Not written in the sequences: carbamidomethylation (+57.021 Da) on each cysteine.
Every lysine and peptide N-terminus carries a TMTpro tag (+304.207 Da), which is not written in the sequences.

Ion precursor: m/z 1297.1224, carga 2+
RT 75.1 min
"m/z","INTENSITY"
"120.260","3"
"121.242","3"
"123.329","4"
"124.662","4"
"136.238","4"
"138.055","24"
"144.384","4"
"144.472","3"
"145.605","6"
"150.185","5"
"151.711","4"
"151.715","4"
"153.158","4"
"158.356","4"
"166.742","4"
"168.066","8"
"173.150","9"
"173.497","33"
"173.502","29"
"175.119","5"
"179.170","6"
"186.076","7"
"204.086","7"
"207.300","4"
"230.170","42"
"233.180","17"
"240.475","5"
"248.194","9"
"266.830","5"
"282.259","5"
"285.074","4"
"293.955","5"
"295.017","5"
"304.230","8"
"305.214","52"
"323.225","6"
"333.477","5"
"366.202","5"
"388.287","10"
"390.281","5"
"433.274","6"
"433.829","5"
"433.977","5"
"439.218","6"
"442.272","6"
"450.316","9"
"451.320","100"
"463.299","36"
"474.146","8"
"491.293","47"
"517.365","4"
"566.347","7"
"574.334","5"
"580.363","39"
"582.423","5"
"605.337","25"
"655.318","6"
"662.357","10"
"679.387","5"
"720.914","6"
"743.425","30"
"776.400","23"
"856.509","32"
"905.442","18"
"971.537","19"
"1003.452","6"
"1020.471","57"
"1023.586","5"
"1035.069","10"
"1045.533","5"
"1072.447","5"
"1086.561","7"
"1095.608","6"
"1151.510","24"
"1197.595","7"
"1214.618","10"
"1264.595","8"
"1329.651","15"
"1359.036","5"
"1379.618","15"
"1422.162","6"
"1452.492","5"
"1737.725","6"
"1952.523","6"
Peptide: WNGNEDMIDQDDLYEK
Match confidence: 99%
Theoretical neutral mass: 2592.2299 Da
Precursor error: +0.1 ppm
Cleavages seen: 15 of 15
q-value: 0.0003
Protein match: Prenylcysteine oxidase 1 (Pcyox1, Q99ML5)
Protein positions: 484-499
Precursor neutral mass: 2592.230 Da
Peaks accounted for: {"y1": 451.32, "b6": 1020.47, "intact tag": 305.21, "b1": 491.29, "y2": 580.36, "a1": 463.30, "y4": 856.51, "y3": 743.43, "b2": 605.34, "b7": 1151.51, "b4": 776.40, "y5": 971.54, "b5": 905.44, "b9": 1379.62, "y8": 1329.65, "b3": 662.36, "y7": 1214.62, "b8": 1264.60, "internal DQDD": 474.15, "y6": 1086.56, "y7-NH3": 1197.60, "b12": 1737.73, "b6-NH3": 1003.45}

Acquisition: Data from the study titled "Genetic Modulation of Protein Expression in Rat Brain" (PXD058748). The sample was prepared from Rattus norvegicus. Sample conditions: material: whole brain. Proteins were subjected to digestion with trypsin. Instrument: Orbitrap Fusion; fragmentation: HCD.